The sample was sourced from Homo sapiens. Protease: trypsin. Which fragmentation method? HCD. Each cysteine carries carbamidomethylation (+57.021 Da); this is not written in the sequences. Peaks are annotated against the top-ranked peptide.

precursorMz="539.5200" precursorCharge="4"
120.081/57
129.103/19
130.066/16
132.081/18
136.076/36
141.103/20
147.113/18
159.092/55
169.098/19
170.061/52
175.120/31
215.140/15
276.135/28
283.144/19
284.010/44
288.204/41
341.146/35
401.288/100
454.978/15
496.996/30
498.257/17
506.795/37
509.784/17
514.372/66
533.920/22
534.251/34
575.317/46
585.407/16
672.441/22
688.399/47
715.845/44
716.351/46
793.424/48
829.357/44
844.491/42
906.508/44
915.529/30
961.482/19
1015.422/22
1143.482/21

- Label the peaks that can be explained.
  y1 +R (175.120) | y2 +L (288.204) | y3 +L (401.288) | y4 +I (514.372) | y5 +A (585.407) | y6 +S (672.441) | y8 +GD (844.491) | y9 +A (915.529) | y10 2+ +P (506.795) | b5 (498.257) | b8 +SED (829.357) | b10 +AD (1015.422) | b11 +Q (1143.482) | int. DQP (341.146)

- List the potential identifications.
  LPTDASEDADQPAGDSAILLR
Est. probability: 99%
Alternatives: none close